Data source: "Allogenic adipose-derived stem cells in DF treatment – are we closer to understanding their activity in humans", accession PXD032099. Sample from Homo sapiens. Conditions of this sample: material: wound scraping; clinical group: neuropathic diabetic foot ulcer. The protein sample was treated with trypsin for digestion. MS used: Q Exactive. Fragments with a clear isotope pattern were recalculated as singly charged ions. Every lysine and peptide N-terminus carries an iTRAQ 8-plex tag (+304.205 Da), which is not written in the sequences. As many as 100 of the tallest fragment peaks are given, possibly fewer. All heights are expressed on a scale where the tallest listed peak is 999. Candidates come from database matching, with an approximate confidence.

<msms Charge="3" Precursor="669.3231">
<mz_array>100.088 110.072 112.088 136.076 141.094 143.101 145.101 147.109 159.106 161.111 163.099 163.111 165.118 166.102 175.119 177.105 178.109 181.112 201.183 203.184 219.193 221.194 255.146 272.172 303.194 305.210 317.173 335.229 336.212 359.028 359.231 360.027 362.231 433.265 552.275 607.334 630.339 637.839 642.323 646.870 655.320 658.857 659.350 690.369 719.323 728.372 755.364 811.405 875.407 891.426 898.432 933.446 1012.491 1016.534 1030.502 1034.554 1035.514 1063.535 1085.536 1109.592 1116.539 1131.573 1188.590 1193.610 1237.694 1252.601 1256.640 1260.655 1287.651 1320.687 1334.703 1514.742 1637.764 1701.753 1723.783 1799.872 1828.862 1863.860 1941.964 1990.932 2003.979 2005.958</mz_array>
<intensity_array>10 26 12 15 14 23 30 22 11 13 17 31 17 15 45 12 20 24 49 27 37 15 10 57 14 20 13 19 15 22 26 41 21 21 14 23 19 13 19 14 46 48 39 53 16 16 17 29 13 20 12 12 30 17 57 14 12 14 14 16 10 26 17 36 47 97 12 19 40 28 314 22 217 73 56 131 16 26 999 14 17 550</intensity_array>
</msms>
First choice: GAAGEP[+15.9949]GRDGVP[+15.9949]GGP[+15.9949]GM[+15.9949]R
Estimated confidence: 0.40
What each peak is:
y1	175.119
y7	719.323
y9	875.407
b1	362.231
b2	433.265
b5	690.369
b8	1016.534
b9	1131.573
b10	1188.590
b11	1287.651
b14	1514.742
y9-CH4SO	811.405
y13-CH4SO	1252.601
p	2005.958
immonium R-NH3	112.088
tag ion	305.210